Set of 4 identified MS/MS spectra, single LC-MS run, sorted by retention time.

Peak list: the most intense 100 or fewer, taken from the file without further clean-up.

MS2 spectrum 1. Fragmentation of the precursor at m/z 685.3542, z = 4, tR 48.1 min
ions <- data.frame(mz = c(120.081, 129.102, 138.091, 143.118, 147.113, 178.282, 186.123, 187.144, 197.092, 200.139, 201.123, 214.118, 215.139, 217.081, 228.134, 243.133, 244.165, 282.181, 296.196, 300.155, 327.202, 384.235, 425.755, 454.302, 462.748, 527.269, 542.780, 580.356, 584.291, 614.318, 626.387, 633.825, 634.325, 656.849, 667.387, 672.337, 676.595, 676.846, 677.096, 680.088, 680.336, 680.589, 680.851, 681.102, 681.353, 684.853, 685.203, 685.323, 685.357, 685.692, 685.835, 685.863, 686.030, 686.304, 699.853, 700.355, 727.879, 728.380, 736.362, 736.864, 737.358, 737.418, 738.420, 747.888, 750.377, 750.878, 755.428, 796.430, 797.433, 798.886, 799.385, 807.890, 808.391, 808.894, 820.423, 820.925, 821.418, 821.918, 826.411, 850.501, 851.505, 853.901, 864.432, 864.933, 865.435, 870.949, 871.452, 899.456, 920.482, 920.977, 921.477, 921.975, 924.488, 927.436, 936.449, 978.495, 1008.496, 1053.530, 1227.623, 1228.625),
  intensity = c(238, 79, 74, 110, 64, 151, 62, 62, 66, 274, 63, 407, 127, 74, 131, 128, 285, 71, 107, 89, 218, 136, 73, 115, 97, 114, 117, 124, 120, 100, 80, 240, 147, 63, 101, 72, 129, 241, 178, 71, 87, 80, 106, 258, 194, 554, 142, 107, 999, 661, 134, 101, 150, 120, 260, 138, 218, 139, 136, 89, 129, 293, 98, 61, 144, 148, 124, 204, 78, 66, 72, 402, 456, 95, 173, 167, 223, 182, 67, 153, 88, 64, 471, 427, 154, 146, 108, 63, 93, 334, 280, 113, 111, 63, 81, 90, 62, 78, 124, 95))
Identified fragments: 147.11: y1 +K, 244.17: y2 +P, 454.30: y4 +PI, 626.39: y6 +TA, 755.43: y7 +E, 228.13: b2 +NI, 384.24: b3 +R, 580.36: b5 +PV, 667.39: b6 +S, 796.43: b7 +E, 924.49: b8 +Q, 462.75: b8(2+), 1053.53: b9 +E, 527.27: b9(2+), 584.29: b10(2+) +N, 633.83: b11(2+) +V, 129.10: y1-H2O, 737.42: y7-H2O, 850.50: y8-H2O, 425.76: y8-H2O(2+), 1227.62: y11-H2O, 614.32: y11-H2O(2+), 727.88: y13-H2O(2+), 853.90: b15-NH3(2+), 927.44: b16-NH3(2+), 200.14: a2, 680.85: prec-H2O(4+), 681.10: prec-NH3(4+), 685.36: prec(4+), 282.18: int(API), 327.20: int(VNI), 120.08: F immonium, 634.33: b11(2+) isotope, 681.35: prec-NH3(4+) isotope, 728.38: y13-H2O(2+) isotope, 738.42: y7-H2O isotope, 797.43: b7 isotope, 851.51: y8-H2O isotope, 1228.63: y11-H2O isotope
Sequence: NIRPVSEQENVNIDDFLETAPIPK
ID confidence: firm, 99%
Theoretical neutral mass: 2737.3923 Da | Mass error: -1.7 ppm | Cleavages seen: 14 of 23 | Species: Bacillus subtilis

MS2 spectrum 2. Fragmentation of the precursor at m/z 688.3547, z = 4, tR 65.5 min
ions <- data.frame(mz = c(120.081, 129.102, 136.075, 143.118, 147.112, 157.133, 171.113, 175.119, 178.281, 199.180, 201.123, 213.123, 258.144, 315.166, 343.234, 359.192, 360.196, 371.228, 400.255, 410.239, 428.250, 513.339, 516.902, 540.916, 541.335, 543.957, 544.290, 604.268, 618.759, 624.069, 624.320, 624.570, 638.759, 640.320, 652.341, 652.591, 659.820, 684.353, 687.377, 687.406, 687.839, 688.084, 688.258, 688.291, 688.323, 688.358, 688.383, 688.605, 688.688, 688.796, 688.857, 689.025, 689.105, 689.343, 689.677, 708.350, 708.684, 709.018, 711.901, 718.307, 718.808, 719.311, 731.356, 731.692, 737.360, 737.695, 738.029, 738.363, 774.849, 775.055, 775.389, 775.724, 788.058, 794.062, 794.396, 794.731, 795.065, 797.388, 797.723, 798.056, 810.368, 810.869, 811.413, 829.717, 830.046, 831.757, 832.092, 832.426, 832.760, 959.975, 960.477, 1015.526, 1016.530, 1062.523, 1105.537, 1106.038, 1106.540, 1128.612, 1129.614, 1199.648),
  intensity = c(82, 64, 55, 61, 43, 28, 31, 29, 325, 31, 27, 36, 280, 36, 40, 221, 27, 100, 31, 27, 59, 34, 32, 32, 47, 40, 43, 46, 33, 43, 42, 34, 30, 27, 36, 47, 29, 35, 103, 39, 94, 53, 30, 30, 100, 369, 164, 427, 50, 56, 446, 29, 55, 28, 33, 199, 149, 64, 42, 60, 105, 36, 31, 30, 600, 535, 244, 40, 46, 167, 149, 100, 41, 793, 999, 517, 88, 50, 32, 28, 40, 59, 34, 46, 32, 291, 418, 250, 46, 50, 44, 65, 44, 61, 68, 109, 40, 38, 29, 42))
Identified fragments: 175.12: y1 +R, 604.27: y5, 543.96: y14(3+), 959.98: y17(2+) +SSD, 640.32: y17(3+), 708.35: y19(3+) +GF, 1105.54: y20(2+) +S, 737.36: y20(3+), 775.06: y21(3+) +I, 794.06: y22(3+) +G, 831.76: y23(3+) +L, 624.07: y23(4+), 652.34: y24(4+) +L, 258.14: b3 +SGL, 371.23: b4 +L, 428.25: b5 +G, 541.34: b6 +I, 410.24: b5-H2O, 343.23: a4, 400.26: a5, 513.34: a6, 688.36: prec(4+), 143.12: int(GL-CO), 171.11: int(GL), 201.12: int(IS), 315.17: int(KEG), 359.19: int(TKE), 120.08: F immonium, 360.20: int(TKE) isotope, 544.29: y14(3+) isotope, 624.32: y23(4+) isotope, 624.57: y23(4+) 2nd isotope, 652.59: y24(4+) isotope, 688.61: prec(4+) isotope, 688.86: prec(4+) 2nd isotope, 689.11: prec(4+) 3rd isotope, 708.68: y19(3+) isotope, 709.02: y19(3+) 2nd isotope, 737.70: y20(3+) isotope, 738.03: y20(3+) 2nd isotope, 738.36: y20(3+) 3rd isotope, 775.39: y21(3+) isotope, 775.72: y21(3+) 2nd isotope, 794.40: y22(3+) isotope, 794.73: y22(3+) 2nd isotope, 795.07: y22(3+) 3rd isotope, 832.09: y23(3+) isotope, 832.43: y23(3+) 2nd isotope, 832.76: y23(3+) 3rd isotope, 960.48: y17(2+) isotope, 1106.04: y20(2+) isotope, 1106.54: y20(2+) 2nd isotope
Sequence: SGLLGISGFSSDLRDIVEATKEGNER
ID confidence: firm, 99%
Theoretical neutral mass: 2749.3883 Da | Mass error: +0.5 ppm | Cleavages seen: 10 of 25 | Species: Bacillus subtilis

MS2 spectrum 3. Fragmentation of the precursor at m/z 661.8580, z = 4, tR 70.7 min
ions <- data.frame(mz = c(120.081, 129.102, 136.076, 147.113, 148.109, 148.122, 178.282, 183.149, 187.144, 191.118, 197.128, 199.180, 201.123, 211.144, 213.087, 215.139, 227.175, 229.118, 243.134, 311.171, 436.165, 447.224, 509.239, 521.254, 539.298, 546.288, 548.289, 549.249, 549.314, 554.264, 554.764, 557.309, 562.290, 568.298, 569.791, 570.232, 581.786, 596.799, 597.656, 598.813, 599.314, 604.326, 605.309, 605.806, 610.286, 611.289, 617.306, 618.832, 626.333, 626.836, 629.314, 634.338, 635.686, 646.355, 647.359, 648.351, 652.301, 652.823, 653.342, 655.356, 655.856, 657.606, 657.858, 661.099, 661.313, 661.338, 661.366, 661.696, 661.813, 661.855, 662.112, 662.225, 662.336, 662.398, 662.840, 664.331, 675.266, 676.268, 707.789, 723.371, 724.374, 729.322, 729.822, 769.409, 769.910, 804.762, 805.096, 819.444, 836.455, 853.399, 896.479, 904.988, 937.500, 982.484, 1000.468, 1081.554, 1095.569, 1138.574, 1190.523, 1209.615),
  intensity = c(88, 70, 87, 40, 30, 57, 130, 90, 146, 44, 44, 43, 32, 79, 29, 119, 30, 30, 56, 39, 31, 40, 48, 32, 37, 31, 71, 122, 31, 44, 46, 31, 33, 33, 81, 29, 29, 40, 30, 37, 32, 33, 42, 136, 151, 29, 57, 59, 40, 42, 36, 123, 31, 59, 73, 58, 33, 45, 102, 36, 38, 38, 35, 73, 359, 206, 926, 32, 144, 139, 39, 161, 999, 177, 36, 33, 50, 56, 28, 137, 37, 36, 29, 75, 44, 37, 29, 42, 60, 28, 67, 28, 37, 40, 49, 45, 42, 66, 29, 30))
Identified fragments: 147.11: y1 +K, 509.24: y5, 610.29: y6 +T, 723.37: y7 +L, 836.46: y8 +L, 937.50: y9 +T, 215.14: b2 +TI, 598.81: b11(2+), 655.36: b12(2+) +I, 769.41: b14(2+) +ID, 904.99: b17(2+) +VAT, 129.10: y1-H2O, 201.12: y2-NH3, 546.29: y6-CH4SO, 197.13: b2-H2O, 646.36: b12-H2O(2+), 896.48: b17-NH3(2+), 187.14: a2, 657.61: prec-NH3(4+), 661.86: prec(4+), 568.30: int(PEIID), 599.31: b11(2+) isotope, 611.29: y6 isotope, 655.86: b12(2+) isotope, 657.86: prec-NH3(4+) isotope, 662.11: prec(4+) isotope, 724.37: y7 isotope, 769.91: b14(2+) isotope
Sequence: TIIENAAKEPEIIDVATLLTSM(ox)GAK
ID confidence: good, 90%
Theoretical neutral mass: 2643.4041 Da | Mass error: -0.4 ppm | Cleavages seen: 10 of 24 | Species: Bacillus subtilis

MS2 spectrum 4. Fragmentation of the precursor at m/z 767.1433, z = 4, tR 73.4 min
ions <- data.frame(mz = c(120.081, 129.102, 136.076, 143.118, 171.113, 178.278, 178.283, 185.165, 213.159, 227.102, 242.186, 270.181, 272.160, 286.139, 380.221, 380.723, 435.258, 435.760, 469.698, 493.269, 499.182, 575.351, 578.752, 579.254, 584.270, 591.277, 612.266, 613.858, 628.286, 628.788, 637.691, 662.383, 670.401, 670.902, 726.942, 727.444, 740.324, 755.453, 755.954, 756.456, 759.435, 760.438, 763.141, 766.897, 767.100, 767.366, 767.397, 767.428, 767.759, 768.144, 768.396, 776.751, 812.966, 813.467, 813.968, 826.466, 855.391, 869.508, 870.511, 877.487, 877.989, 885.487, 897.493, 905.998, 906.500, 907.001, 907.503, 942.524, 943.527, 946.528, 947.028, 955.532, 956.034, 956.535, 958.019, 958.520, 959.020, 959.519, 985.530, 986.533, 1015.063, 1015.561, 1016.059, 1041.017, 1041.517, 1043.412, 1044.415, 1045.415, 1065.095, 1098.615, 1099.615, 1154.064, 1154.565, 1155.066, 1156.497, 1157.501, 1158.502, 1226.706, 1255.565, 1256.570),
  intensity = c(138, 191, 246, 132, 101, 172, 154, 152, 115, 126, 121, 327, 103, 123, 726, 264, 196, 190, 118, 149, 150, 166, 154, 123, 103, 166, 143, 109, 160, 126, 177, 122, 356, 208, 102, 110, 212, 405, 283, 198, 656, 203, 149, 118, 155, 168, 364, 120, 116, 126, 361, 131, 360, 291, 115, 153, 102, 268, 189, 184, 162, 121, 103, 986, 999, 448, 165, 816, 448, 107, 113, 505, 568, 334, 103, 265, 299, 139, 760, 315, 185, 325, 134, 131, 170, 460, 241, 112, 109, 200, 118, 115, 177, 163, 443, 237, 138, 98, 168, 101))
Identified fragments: 575.35: y5, 662.38: y6 +S, 759.44: y7 +P, 380.22: y7(2+), 985.53: y9 +PE, 493.27: y9(2+), 1098.62: y10 +L, 1226.71: y11 +K, 613.86: y11(2+), 670.40: y12(2+) +I, 726.94: y13(2+) +I, 755.45: y14(2+) +G, 812.97: y15(2+) +D, 877.49: y16(2+) +E, 906.00: y17(2+) +G, 955.53: y18(2+) +V, 499.18: b4, 612.27: b5 +I, 740.32: b6 +Q, 1043.41: b8 +C[+71.0371]E, 1156.50: b9 +I, 1255.57: b10 +V, 1041.02: b18(2+), 1154.06: b20(2+) +PE, 946.53: y18-H2O(2+), 584.27: a5, 143.12: int(GI-CO), 171.11: int(GI), 185.17: int(IV-CO), 213.16: int(IV), 227.10: int(PE), 242.19: int(IK), 270.18: int(IVG), 286.14: int(VGE), 136.08: Y immonium, 380.72: y7(2+) isotope, 670.90: y12(2+) isotope, 727.44: y13(2+) isotope, 755.95: y14(2+) isotope, 756.46: y14(2+) 2nd isotope, 760.44: y7 isotope, 813.47: y15(2+) isotope, 813.97: y15(2+) 2nd isotope, 877.99: y16(2+) isotope, 906.50: y17(2+) isotope, 907.00: y17(2+) 2nd isotope, 907.50: y17(2+) 3rd isotope, 947.03: y18-H2O(2+) isotope, 956.03: y18(2+) isotope, 956.54: y18(2+) 2nd isotope, 986.53: y9 isotope, 1041.52: b18(2+) isotope, 1044.42: b8 isotope, 1045.42: b8 2nd isotope, 1099.62: y10 isotope, 1154.57: b20(2+) isotope, 1155.07: b20(2+) 2nd isotope, 1157.50: b9 isotope, 1158.50: b9 2nd isotope, 1256.57: b10 isotope
Sequence: YGYDIQC[+71.0371]EIVGEDGIIKLPEPSSISLR
ID confidence: good, 90%
Species: Bacillus subtilis

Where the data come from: The sample analysed here came from Bacillus subtilis subsp. subtilis str. 168. Sample conditions: strain: 168; material: cells, soluble proteome; treatment: in-cell crosslinking with DSSO; extract: crosslinked peptides enriched by cation exchange and size exclusion chromatography. Proteins were proteolysed with trypsin. Data acquired on Orbitrap Fusion Lumos.